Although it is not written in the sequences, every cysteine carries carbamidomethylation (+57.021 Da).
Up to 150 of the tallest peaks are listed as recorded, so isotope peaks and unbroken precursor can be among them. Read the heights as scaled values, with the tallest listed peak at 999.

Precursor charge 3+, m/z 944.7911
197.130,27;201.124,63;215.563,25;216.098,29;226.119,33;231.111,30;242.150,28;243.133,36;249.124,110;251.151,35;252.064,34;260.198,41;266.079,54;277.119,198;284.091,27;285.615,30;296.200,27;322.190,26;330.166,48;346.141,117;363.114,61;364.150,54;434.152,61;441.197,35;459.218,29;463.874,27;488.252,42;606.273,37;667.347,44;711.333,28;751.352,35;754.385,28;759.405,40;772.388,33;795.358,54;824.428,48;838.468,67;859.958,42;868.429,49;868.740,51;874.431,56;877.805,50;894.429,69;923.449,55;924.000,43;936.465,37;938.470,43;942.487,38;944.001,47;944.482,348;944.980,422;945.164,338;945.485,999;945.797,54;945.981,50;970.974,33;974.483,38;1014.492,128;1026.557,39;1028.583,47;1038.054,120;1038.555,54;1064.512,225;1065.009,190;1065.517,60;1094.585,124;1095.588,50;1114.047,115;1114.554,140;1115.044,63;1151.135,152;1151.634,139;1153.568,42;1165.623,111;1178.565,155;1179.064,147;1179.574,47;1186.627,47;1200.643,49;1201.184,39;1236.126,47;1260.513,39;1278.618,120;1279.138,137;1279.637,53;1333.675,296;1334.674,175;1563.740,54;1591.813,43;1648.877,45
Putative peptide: FESLEVTSYEQSVPDKVVSGFEEAR, 0.90
Monoisotopic mass: 2831.3501 Da
Mass error: +0.5 ppm
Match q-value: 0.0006
Protein: KIF-binding protein (NEMVEDRAFT_v1g220648, A7T0X6)
Position in protein: 93-117
Precursor neutral mass: 2831.351 Da
Residues the ladder does not order: F1-E2, T7-E10, Q11-V13, P14-V17, S19-R25
Interpreted peaks: 795.36 (y7), 894.43 (y8), 1333.68 (y12), 667.35 (y12^2), 824.43 (y15^2), 1064.51 (y19^2), 1114.05 (y20^2), 1178.57 (y21^2), 1278.62 (y23^2), 277.12 (b2), 364.15 (b3), 606.27 (b5), 488.25 (y9-H2O^2), 346.14 (b3-H2O), 459.22 (b4-H2O), 249.12 (a2), 330.17 (internal ESL), 1065.01 (y19^2+i), 1065.52 (y19^2+2i), 1114.55 (y20^2+i), 1179.06 (y21^2+i), 1179.57 (y21^2+2i), 1334.67 (y12+i)

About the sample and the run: The sample was obtained from Nematostella vectensis. The proteins underwent trypsin digestion. Run on Q Exactive, fragmented with HCD.